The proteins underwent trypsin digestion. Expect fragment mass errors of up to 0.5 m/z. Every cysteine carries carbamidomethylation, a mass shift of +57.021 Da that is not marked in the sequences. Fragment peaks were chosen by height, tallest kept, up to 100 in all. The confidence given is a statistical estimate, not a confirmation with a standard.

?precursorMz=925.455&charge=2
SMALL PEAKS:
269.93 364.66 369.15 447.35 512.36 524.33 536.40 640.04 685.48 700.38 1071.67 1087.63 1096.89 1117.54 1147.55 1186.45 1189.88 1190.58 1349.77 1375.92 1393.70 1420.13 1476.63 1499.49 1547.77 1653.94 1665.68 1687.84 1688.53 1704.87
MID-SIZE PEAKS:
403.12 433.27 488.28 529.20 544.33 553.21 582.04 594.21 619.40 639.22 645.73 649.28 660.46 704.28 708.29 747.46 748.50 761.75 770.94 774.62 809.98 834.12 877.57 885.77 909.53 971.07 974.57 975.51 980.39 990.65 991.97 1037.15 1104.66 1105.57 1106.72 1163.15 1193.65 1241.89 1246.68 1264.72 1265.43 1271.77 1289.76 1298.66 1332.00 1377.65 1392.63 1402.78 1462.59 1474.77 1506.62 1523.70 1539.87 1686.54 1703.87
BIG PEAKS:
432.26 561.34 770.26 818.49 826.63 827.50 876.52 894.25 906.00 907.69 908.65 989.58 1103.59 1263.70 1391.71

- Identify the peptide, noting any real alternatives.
  VVLM(+15.99)QCNIESVEEGVK [0.99]

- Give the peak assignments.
  - 432.26: y4
- 561.34: y5 +E
- 660.46: y6 +V
- 876.52: y8 +ES
- 989.58: y9 +I
- 1103.59: y10 +N
- 1263.70: y11 +C
- 1391.71: y12 +Q
- 770.26: y13++ +M(+15.99)
- 826.63: y14++ +L
- 974.57: b8
- 1190.58: b10 +ES
- 1289.76: b11 +V
- 1547.77: b13 +EE
- 1703.87: b15 +GV
- 544.33: y5-NH3
- 1246.68: y11-NH3
- 1271.77: b11-H2O
- 747.46: y7 or b6
- 433.27: y4 13C
- 877.57: y8 13C
- 990.65: y9 13C
- 1104.66: y10 13C
- 1264.72: y11 13C
- 1392.63: y12 13C
- 1704.87: b15 13C

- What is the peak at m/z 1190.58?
  The peak at m/z 1190.58 comes from b10, that is, the first 10 residues (VVLMQCNIES), charge 1+.

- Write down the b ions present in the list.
  b8, b10, b11, b13 and b15.